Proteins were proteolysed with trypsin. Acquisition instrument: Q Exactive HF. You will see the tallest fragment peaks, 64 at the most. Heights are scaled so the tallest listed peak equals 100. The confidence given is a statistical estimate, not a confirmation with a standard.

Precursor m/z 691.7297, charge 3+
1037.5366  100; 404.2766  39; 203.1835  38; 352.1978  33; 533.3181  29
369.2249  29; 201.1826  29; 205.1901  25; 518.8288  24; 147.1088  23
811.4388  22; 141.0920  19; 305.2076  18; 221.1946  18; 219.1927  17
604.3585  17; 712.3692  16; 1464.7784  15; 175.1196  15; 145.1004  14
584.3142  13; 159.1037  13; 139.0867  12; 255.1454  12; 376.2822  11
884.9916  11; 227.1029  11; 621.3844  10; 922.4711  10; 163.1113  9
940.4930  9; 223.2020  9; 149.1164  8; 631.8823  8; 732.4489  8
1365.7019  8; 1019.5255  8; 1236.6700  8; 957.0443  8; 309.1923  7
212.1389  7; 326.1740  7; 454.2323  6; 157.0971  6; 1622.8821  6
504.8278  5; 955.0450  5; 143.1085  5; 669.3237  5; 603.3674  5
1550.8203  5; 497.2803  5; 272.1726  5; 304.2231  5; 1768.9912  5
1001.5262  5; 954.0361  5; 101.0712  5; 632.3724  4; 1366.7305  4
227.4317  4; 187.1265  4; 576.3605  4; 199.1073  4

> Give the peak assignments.
immonium Q (101.0712), y1+ (175.1196), internal PE-CO (199.1073), internal PE (227.1029), y2-NH3+ (255.1454), y2+ (272.1726), y3-NH3+ (352.1978), y3+ (369.2249), a1+ (376.2822), b1+ (404.2766), y4+ (497.2803), b4++ (518.8288), b2+ (533.3181), a3+ (576.3605), y5+ (584.3142), b3+ (604.3585), b6++ (631.8823), y6+ (712.3692), y7+ (811.4388), y8-H2O+ (922.4711), y8+ (940.4930), y9-H2O+ (1019.5255), y9+ (1037.5366)

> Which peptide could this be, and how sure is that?
(itraq8)-VEAK(itraq8)PEVQSQPPR, 99%